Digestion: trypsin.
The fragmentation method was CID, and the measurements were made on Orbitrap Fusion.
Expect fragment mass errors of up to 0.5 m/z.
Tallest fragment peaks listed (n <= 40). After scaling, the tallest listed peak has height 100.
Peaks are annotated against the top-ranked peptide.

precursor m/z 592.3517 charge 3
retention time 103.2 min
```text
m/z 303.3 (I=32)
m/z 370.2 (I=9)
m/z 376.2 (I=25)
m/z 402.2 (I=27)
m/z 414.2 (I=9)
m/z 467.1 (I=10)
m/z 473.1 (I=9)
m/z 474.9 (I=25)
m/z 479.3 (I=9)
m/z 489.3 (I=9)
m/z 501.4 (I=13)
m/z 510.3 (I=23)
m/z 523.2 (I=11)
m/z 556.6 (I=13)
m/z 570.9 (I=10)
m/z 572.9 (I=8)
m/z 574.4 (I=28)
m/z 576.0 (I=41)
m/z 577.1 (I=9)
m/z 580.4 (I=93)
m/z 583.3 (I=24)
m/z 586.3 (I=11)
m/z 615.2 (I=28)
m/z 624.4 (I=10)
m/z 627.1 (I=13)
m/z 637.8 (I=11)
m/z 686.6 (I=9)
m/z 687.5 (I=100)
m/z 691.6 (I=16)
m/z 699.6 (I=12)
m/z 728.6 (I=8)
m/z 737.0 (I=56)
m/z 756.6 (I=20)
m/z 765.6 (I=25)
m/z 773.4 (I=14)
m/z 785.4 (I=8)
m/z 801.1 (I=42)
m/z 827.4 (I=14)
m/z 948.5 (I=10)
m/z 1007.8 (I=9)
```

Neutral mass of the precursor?
1774.033 Da, the result of (m/z minus 1.00728) times 3.

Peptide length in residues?
It has 14 residues.

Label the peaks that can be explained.
303.3: y_3 +GAR, 402.2: y_4 +V, 501.4: y_5 +V, 615.2: y_6 +N, 785.4: y_7 +K[+42.0106], 948.5: y_8 +Y, 474.9: y_8 2+, 510.3: y_9 2+ +A, 827.4: b_6, 637.8: b_9 2+ +YK[+42.0106]N, 687.5: b_10 2+ +V, 737.0: b_11 2+ +V, 765.6: b_12 2+ +G, 801.1: b_13 2+ +A, 756.6: b_5 or b_12-H2O 2+

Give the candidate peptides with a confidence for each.
- [+229.1629]-NLLSVAYK[+42.0106]NVVGAR [0.99]

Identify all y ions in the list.
y3, y4, y5, y6, y7, y8 and y9.

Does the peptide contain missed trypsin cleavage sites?
Missed cleavages: none.

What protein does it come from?
14-3-3 protein eta (YWHAH, Q04917), residues 43 to 56 (not unique: other genes encoding it, 3).